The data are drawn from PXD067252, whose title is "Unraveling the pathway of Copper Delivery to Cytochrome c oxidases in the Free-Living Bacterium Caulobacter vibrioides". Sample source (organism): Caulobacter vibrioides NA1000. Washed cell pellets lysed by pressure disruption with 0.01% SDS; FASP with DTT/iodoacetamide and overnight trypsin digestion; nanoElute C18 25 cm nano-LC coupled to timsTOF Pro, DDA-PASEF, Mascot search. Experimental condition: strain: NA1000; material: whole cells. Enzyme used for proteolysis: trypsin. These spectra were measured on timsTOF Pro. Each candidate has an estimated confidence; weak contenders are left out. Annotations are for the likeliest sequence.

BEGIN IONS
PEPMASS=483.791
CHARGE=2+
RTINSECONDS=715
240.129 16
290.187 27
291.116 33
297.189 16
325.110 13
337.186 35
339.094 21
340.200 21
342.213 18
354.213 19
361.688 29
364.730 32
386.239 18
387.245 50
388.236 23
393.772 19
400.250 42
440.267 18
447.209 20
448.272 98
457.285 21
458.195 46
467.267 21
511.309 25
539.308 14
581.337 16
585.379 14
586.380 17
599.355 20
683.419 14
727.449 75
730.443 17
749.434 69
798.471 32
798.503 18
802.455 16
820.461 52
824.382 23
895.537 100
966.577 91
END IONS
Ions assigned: 386.239 = y4; 457.285 = y5; 585.379 = y6; 727.449 = y8; 798.471 = y9; 895.537 = y10; 448.272 = y10 2+; 581.337 = b7; 749.434 = b9; 820.461 = b10; 802.455 = b10-H2O; 966.577 = precursor; 342.213 = int. AAAK
Hits:
1. APAAAKAPAAK, 0.99
PTMs: none
Elemental formula: C43H75N13O12
Theoretical neutral mass: 965.5658 Da
Bond coverage: 8 of 10
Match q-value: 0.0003
Source protein: ATP synthase subunit beta (atpD, Q9A2V9)
Protein positions: 32-42
Species: Caulobacter vibrioides